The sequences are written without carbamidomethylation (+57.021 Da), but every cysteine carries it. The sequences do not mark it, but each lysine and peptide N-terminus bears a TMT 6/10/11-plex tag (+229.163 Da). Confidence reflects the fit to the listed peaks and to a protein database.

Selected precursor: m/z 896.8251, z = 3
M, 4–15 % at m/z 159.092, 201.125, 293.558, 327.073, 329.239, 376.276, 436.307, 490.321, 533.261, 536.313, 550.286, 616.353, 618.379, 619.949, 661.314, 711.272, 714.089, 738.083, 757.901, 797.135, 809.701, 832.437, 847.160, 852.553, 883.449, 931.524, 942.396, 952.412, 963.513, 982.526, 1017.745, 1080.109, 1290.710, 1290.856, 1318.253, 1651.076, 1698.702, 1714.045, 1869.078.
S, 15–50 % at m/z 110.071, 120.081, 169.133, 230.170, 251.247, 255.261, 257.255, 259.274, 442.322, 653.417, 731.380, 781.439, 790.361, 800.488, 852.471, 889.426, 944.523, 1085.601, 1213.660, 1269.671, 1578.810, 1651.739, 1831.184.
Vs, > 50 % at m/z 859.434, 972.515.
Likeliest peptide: GSLEDQIIQANPVLEAYGNAK 98%
Modifications: only the fixed ones
Calculated mass: 2687.4536 Da
Cleavages seen: 11 of 20
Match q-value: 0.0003
Identified fragments: cleaved tag (230.170) | y1 (376.276) | b4 (616.353) | y4 (618.379) | b5 (731.380) | y5 (781.439) | y6 (852.471) | b6 (859.434) | a7 (944.523) | y7-H2O (963.513) | b7 (972.515) | b8 (1085.601) | b9 (1213.660) | y10 (1290.710)

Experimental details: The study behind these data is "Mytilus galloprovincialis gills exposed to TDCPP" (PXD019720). This sample is of Mytilus galloprovincialis origin. Conditions of this sample: run type: fraction series; material: gills; mixed conditions: control, solvent control (acetone) and TDCPP 10 µg/L at 7 and 28 days; extract: high pH reversed-phase peptide fraction; fraction: fraction 5. Protease for the digest: trypsin. Recorded on LTQ Orbitrap Elite.